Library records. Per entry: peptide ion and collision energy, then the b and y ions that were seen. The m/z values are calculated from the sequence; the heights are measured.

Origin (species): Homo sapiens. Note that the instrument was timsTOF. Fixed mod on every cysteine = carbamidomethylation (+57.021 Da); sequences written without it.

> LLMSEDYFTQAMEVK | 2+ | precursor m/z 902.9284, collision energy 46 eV
(1578.682 17) <y13>
(1447.641 30) <y12>
(1360.609 26) <y11>
(1299.593 11) <b11>
(1231.566 39) <y10>
(1116.539 74) <y9>
(1100.497 21) <b9>
(999.449 27) <b8>
(953.476 78) <y8>
(852.381 34) <b7>
(806.408 69) <y7>
(705.360 76) <y6>
(689.317 100) <b6>
(577.301 59) <y5>
(574.291 11) <b5>
(506.264 57) <y4>
(445.248 18) <b4>
(375.224 63) <y3>
(358.216 58) <b3>
(227.175 50) <b2>

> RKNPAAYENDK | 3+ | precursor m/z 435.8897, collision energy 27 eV
(810.363 56) <y7>
(739.326 100) <y6>
(668.289 59) <y5>
(638.373 69) <b6>
(567.336 72) <b5>
(505.225 59) <y4>
(496.299 98) <b4>
(399.246 54) <b3>
(376.183 22) <y3>

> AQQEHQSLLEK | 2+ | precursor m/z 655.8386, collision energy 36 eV
(1164.564 7) <b10>
(1111.574 32) <y9>
(1035.522 29) <b9>
(983.516 53) <y8>
(922.438 100) <b8>
(854.473 64) <y7>
(809.354 64) <b7>
(722.322 38) <b6>
(717.414 74) <y6>
(594.263 57) <b5>
(589.356 66) <y5>
(502.324 84) <y4>
(457.204 82) <b4>
(389.239 43) <y3>
(328.162 46) <b3>
(276.155 68) <y2>

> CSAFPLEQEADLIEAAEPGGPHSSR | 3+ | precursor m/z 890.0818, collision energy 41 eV
(1307.634 35) <y13>
(1254.604 8) <y24++>
(1248.520 31) <b11>
(1211.088 16) <y23++>
(1175.569 37) <y22++>
(1102.035 49) <y21++>
(1065.507 42) <y11>
(1062.456 15) <b9>
(996.966 52) <y19++>
(994.470 50) <y10>
(923.433 65) <y9>
(805.355 38) <b7>
(794.390 80) <y8>
(497.739 59) <y10++>
(466.175 34) <b4>
(462.220 100) <y9++>
(319.107 46) <b3>
(248.070 41) <b2>